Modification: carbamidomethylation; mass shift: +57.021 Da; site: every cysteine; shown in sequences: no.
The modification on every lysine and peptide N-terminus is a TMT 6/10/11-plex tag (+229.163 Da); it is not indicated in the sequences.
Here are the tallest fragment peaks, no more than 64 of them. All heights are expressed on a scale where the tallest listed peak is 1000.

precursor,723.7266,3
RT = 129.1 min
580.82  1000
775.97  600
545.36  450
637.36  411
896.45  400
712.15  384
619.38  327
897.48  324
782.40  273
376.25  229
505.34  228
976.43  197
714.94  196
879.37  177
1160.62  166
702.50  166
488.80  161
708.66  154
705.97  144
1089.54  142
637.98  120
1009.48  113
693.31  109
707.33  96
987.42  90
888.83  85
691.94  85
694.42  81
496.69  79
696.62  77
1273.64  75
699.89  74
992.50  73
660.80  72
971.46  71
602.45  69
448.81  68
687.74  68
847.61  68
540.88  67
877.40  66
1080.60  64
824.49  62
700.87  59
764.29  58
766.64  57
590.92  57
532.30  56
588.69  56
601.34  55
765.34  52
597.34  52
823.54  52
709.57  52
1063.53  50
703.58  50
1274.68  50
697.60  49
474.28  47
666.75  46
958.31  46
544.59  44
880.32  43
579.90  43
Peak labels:
376.25	y1
505.34	y2
619.38	y3
782.40	y4
896.45	y5
448.81	y5^2
1009.48	y6
1080.60	y7
540.88	y7^2
597.34	y8^2
877.40	b6
976.43	b7
488.80	b7^2
1089.54	b8
545.36	b8^2
1160.62	b9
580.82	b9^2
1273.64	b10
637.36	b10^2
775.97	b12^2
601.34	y3-H2O
764.29	y4-H2O
879.37	y5-NH3
992.50	y6-NH3
1063.53	y7-NH3
880.32	y5-NH3 iso1
Interpretation: CLTTGDVIAINYNEK (confidence 0.99)
Chemical formula: C89[13C]8H159N21[15N]2O30S; Calculated mass: 2168.1553 Da; Explained intensity: 61%; Bonds covered: 9 of 14; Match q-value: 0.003; Protein match: Ubiquitin recognition factor in ER-associated degradation protein 1 (UFD1, Q92890); Protein positions: 151-165; Organism: Homo sapiens; Neutral mass: 2168.158 Da; Cleavage: one end was not made by the enzyme; Order not shown by the fragments: C1-D6

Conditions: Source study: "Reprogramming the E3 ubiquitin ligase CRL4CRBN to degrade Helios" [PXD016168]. The sample originates from Homo sapiens. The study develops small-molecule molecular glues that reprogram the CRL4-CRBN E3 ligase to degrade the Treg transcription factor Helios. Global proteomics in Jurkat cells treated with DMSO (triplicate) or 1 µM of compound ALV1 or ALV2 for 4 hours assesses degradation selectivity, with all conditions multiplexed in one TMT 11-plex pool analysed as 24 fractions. The sample: run type: fraction series; strain: Jurkat; material: cells; health: T-cell acute lymphoblastic leukemia cell line; time: 4 hours; tmt channels: vehicle (DMSO) x3, ALV1 1 µM, ALV2 1 µM; fraction: 1. Proteins were proteolysed with trypsin. These are CID spectra acquired on Orbitrap Fusion Lumos. Fragments were measured at unit resolution, so match them within 0.5 m/z.